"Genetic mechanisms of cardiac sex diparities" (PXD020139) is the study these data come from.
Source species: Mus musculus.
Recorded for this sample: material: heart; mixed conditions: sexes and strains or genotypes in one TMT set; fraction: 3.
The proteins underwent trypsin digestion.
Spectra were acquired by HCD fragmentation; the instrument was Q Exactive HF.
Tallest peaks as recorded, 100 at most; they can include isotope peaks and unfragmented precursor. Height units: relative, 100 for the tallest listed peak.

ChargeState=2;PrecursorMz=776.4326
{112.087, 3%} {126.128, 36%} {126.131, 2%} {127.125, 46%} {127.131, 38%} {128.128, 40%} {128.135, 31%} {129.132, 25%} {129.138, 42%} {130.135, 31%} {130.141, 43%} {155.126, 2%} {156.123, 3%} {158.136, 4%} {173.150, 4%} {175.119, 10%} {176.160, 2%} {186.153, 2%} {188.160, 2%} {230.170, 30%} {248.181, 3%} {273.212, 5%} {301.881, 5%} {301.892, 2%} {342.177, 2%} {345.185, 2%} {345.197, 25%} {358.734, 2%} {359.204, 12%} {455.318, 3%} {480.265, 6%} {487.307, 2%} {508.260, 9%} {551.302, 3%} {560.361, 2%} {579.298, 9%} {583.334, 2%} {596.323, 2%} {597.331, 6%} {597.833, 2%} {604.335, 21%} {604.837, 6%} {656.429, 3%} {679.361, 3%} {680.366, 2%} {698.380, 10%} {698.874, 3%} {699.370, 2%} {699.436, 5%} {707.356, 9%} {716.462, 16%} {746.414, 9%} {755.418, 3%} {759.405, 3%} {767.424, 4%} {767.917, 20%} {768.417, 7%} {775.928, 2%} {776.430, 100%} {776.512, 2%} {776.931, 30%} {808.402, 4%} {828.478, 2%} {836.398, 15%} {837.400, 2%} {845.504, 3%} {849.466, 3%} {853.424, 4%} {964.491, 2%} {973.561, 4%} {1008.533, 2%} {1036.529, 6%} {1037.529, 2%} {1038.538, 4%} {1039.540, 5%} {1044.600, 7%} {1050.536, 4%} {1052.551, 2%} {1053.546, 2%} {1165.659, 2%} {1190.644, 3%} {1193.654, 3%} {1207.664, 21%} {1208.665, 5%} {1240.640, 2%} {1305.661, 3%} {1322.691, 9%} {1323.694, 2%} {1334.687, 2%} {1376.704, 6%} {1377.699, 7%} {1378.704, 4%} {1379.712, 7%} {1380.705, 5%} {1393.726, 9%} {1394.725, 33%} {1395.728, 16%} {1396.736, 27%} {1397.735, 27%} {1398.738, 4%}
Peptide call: [TMT6plex]-DYAQEK[TMT6plex]PSR [secure]
Modified residues: a TMT 6/10/11-plex tag on the N-terminus and a TMT 6/10/11-plex tag on K6; Mass error: +3.1 ppm; Matched intensity: 73%; Bond coverage: 7 of 8; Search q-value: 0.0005; Protein match: Ryanodine receptor 2 (Ryr2, E9Q401); Location: 1375-1383; Taxon: Mus musculus; Residues the ladder does not order: P7-S8
Peak identities: 175.12 is y1 | 359.20 is y3 | 716.46 is y4 | 358.73 is y4 2+ | 845.50 is y5 | 973.56 is y6 | 1044.60 is y7 | 1207.66 is y8 | 604.34 is y8 2+ | 345.20 is b1 | 508.26 is b2 | 579.30 is b3 | 707.36 is b4 | 836.40 is b5 | 1193.65 is b6 | 597.33 is b6 2+ | 342.18 is y3-NH3 | 699.44 is y4-NH3 | 828.48 is y5-NH3 | 1190.64 is y8-NH3 | 480.27 is a2 | 551.30 is a3 | 679.36 is a4 | 808.40 is a5 | 1165.66 is a6 | 767.42 is precursor-H2O 2+ | 767.92 is precursor-NH3 2+ | 776.43 is precursor 2+ | 455.32 is int. K[TMT6plex]P | 487.31 is int. EK[TMT6plex] | 112.09 is imm. R-NH3 | 230.17 is whole tag | 126.13 is tag reporter | 126.13 is tag reporter | 127.13 is tag reporter | 127.13 is tag reporter | 128.13 is tag reporter | 128.14 is tag reporter | 129.13 is tag reporter | 129.14 is tag reporter | 130.14 is tag reporter | 130.14 is tag reporter | 597.83 is b6 2+ iso1 | 604.84 is y8 2+ iso1 | 680.37 is a4 iso1 | 768.42 is precursor-NH3 2+ iso1 | 776.93 is precursor 2+ iso1 | 837.40 is b5 iso1 | 1208.67 is y8 iso1